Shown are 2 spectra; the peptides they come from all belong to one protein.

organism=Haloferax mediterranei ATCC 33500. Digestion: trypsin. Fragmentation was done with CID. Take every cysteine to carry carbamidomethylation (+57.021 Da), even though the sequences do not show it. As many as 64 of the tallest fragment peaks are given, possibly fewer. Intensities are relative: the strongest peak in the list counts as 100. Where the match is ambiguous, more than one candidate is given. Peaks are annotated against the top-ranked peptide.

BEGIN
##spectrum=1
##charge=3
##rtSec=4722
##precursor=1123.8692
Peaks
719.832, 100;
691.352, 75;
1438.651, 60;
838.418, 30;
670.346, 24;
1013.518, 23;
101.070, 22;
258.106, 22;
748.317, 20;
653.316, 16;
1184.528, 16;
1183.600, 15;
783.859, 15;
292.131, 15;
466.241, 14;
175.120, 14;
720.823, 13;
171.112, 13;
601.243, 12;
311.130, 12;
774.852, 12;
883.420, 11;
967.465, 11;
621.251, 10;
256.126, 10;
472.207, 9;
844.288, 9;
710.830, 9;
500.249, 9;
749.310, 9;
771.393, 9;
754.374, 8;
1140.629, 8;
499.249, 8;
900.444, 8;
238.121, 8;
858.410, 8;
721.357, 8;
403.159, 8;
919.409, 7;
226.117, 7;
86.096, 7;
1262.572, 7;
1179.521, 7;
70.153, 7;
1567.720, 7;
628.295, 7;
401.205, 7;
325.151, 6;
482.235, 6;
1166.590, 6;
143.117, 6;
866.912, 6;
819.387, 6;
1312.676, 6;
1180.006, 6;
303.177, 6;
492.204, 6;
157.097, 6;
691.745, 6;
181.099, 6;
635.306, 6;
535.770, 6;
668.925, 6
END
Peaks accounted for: 175.120 is y1, 303.177 is y2, 466.241 is y3, 691.352 is y5, 838.418 is y6, 967.465 is y7, 1438.651 is y12, 719.832 is y12^2+, 783.859 is y13^2+, 819.387 is y14^2+, 171.112 is b2, 499.249 is b5, 670.346 is b6, 771.393 is b7, 900.444 is b8, 1013.518 is b9, 535.770 is b10^2+, 1312.676 is b12, 866.912 is b15^2+, 710.830 is y12-18^2+, 774.852 is y13-18^2+, 653.316 is b6-17, 754.374 is b7-17, 883.420 is b8-17, 1166.590 is b11-17, 858.410 is b15-17^2+, 143.117 is a2, 226.117 is internal QP, 256.126 is internal PSA, 258.106 is internal EQ, 292.131 is internal YQ, 492.204 is internal YQEA, 601.243 is internal PSASEE, 86.096 is imm(L/I), 101.070 is imm(Q)
Candidate: GIEQAK(carb)TELGIEYQEAQPSASEEFPQYQR - probable, 90%

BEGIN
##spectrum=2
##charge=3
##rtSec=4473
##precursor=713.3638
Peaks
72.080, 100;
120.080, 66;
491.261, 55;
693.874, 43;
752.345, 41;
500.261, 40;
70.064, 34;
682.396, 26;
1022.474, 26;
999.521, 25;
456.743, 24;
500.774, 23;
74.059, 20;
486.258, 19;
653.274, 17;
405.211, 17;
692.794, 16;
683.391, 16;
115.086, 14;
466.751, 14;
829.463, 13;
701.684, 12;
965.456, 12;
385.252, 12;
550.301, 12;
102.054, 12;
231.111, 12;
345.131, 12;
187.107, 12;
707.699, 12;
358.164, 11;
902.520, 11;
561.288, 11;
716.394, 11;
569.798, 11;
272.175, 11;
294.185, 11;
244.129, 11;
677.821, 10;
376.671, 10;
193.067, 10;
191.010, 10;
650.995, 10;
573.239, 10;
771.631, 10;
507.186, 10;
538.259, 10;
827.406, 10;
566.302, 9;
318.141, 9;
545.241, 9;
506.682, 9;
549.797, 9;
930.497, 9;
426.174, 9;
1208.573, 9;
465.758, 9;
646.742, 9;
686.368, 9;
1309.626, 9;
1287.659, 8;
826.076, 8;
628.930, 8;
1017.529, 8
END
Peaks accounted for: 74.059 is y1^2+, 294.185 is y2, 538.259 is y4, 653.274 is y5, 752.345 is y6, 376.671 is y6^2+, 965.456 is y8, 1022.474 is y9, 561.288 is y10^2+, 1208.573 is y11, 1309.626 is y12, 486.258 is b4, 682.396 is b6, 829.463 is b7, 930.497 is b8, 465.758 is b8^2+, 1017.529 is b9, 1287.659 is b12, 693.874 is b13^2+, 405.211 is y3-18, 318.141 is y5-18^2+, 120.080 is b2-17^2+, 566.302 is b5-17, 456.743 is b8-18^2+, 999.521 is b9-18, 500.261 is b9-18^2+, 549.797 is b10-18^2+, 550.301 is b10-17^2+, 707.699 is p-17^3+, 187.107 is internal SV, 244.129 is internal SVG, 70.064 is imm(P), 72.080 is imm(V), 102.054 is imm(E)
Candidate: RVETPVFTSVGNVVN(deam)DEFK - confident, 98%

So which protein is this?
ABC transporter (HFX_1477, I3R4M5).

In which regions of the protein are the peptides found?
GIEQAKTELGIEYQEAQPSASEEFPQYQR (79-107), RVETPVFTSVGNVVNDEFK (303-321).

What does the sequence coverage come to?
48 of the 374 residues, or 13%.